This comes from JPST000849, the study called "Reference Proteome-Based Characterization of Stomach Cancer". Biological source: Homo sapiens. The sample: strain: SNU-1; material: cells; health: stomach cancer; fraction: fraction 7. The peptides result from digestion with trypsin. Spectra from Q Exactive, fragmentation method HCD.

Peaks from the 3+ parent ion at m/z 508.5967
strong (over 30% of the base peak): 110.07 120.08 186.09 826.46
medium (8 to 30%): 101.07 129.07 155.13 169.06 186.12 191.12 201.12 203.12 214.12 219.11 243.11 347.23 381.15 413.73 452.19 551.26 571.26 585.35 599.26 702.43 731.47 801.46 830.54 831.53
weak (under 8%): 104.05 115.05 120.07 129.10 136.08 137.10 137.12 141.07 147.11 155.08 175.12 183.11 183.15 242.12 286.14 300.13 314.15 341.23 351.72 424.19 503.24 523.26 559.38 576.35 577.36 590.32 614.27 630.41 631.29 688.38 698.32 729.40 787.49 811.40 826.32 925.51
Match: FADQHVPGSPFSVK[Label:13C(6)15N(2)] (99%)
Chemical formula: C64[13C]6H102N16[15N]2O20
Mass error: +1.5 ppm
Intensity explained: 44%
Bond coverage: 7 of 13
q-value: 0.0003
From protein: Filamin-A (FLNA, P21333)
Position in protein: 2120-2133
Species: Homo sapiens
Precursor neutral mass: 1522.768 Da
Peak labels:
101.07 Imm-Q
110.07 Imm-H
120.08 Imm-F
137.12 y1-H2O+
155.13 y1+
191.12 a2+
219.11 b2+
242.12 internal-PGS
300.13 b5++
341.23 y3+
381.15 internal-DQH
413.73 y8++
452.19 internal-ADQH
571.26 a5+
585.35 y5+
599.26 b5+
698.32 b6+
729.40 y7+
826.46 y8+